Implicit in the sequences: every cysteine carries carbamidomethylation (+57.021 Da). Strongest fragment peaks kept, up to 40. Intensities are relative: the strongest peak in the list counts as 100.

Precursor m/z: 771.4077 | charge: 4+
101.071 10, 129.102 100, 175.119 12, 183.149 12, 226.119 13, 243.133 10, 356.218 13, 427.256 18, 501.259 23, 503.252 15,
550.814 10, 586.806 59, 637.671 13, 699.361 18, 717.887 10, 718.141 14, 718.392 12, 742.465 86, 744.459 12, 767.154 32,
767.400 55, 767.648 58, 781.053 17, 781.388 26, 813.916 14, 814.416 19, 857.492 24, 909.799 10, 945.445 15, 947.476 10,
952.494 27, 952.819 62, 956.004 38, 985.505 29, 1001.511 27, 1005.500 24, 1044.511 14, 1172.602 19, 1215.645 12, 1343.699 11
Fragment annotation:
175.119	y1 +R
742.465	y6
857.492	y7 +D
550.814	y9^2 +DK
1215.645	y10 +D
1343.699	y11 +Q
956.004	y16^2
637.671	y16^3
909.799	y23^3
985.505	y25^3 +VQ
1172.602	b10
586.806	b10^2
699.361	b12^2 +PQ
813.916	b14^2 +TQ
781.053	b20^3
427.256	b7-18^2
767.154	parent-17^4
226.119	internal PQ
101.071	Q immonium
767.400	parent-17^4+i
767.648	parent-17^4+2i
781.388	b20^3+i
814.416	b14^2+i
Likeliest peptide: KVQYRPVEGDPQTQLQDDKDPMLILR, 0.90
Modified residues: none
Precursor mass error: +3.2 ppm
Intensity explained: 60%
Bonds covered: 11 of 25
Protein: Single Ig IL-1-related receptor (SIGIRR, Q6IA17)
Order taken from the database: V2-Q3, Y4-D10, P11-Q12, T13-Q14, D18-K19, P21-L25

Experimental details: Taxonomy: Homo sapiens. Digestion: trypsin. The spectra were recorded with HCD fragmentation.